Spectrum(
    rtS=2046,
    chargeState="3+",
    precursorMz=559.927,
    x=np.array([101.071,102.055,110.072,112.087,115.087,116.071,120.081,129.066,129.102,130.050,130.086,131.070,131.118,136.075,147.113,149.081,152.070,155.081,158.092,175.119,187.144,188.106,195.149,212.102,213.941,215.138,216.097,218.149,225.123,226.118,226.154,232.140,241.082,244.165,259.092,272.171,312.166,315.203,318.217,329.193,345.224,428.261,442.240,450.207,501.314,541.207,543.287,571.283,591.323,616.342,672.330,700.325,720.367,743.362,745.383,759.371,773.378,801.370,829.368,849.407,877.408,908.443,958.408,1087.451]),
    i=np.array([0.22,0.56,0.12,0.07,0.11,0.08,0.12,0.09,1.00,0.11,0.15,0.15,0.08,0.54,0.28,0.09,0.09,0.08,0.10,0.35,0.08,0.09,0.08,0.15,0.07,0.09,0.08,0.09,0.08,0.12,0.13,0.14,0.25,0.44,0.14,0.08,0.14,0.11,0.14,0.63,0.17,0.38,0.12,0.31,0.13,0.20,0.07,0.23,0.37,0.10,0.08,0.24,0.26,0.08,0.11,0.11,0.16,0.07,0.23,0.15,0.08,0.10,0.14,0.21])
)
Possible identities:
* GREVEEEEEYVGPR	confident, 99%
Mods: none; Formula: C70H108N20O28; Intensity explained: 43%; Bonds covered: 10 of 13; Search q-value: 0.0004; Source protein: Bystin (Bysl, O54825); Order not fixed by the main ion series: G1-V4
Peak identities: y3 = 329.19; imm. E = 102.06; imm. Y = 136.08; y4 = 428.26; y5 = 591.32; y1 = 175.12; y6 = 720.37; b6 = 700.33; b5 = 571.28; b7 = 829.37; b9 = 1087.45; y7 = 849.41; b8 = 958.41; y3-NH3 = 312.17; b4 = 442.24; y1-NH3 = 158.09; y2 = 272.17; a6 = 672.33; a5 = 543.29; a7 = 801.37; imm. R-NH3 = 112.09

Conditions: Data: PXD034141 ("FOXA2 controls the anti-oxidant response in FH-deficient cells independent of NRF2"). Sample species: Mus musculus. Enzyme used for proteolysis: trypsin. The fragmentation method was HCD, and the measurements were made on Q Exactive HF.